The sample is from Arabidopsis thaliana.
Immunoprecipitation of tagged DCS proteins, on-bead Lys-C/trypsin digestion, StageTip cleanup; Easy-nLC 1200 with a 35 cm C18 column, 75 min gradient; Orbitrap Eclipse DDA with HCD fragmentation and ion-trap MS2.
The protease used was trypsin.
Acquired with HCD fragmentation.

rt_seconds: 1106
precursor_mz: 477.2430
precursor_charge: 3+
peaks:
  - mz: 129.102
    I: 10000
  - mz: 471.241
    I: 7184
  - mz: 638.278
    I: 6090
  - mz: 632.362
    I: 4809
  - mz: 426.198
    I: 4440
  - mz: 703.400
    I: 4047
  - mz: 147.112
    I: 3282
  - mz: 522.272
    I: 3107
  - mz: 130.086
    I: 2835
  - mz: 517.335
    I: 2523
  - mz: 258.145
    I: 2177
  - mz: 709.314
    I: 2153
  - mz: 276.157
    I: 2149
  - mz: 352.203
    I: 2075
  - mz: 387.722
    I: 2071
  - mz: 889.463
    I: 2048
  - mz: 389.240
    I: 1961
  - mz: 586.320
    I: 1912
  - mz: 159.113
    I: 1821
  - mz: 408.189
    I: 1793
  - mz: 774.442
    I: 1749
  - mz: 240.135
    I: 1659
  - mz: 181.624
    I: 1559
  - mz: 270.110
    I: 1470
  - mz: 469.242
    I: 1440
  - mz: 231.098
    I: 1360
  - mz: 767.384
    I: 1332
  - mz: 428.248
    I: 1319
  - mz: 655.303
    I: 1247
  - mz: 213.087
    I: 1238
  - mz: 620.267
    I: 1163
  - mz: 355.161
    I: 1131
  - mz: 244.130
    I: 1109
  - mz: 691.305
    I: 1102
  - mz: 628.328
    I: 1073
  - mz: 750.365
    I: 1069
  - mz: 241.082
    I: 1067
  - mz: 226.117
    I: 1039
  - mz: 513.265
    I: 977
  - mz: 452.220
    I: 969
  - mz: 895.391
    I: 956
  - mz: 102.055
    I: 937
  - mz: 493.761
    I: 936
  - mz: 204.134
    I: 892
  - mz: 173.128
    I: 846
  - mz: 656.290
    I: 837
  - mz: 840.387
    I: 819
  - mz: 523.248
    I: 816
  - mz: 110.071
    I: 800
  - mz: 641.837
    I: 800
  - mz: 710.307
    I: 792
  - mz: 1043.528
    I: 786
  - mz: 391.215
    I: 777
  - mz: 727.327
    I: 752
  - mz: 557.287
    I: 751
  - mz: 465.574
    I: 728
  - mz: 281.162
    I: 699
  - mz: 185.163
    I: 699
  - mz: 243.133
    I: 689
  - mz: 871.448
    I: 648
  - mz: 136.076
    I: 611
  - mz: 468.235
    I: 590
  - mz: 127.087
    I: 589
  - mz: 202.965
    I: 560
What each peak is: 102.055 = a1 | 129.102 = y1-H2O | 130.086 = y1-NH3 | 147.112 = y1 | 213.087 = PD internal | 231.098 = a2 | 241.082 = b2-H2O | 243.133 = LE internal | 244.130 = DK internal | 258.145 = y2-H2O | 270.110 = GPD internal | 276.157 = y2 | 352.203 = y6++ | 355.161 = b7-H2O++ | 387.722 = y7++ | 389.240 = y3 | 391.215 = y11+++ | 426.198 = b4-H2O | 428.248 = ADKL internal | 471.241 = precursor-H2O+++ | 493.761 = y9++ | 513.265 = y10-H2O++ | 517.335 = y4 | 522.272 = y10++ | 523.248 = b5-H2O | 586.320 = y11++ | 632.362 = y5 | 638.278 = b6-H2O | 641.837 = y12-H2O++ | 656.290 = b6 | 703.400 = y6 | 709.314 = b7-H2O | 727.327 = b7 | 774.442 = y7 | 871.448 = y8-H2O | 889.463 = y8 | 1043.528 = y10
Peptide call: EEKGPDAADKLEK (99%)
Mods: none
Formula: C60H100N16O24
Theoretical neutral mass: 1428.7096 Da
Share of listed intensity explained: 75%
Bonds covered: 11 of 12
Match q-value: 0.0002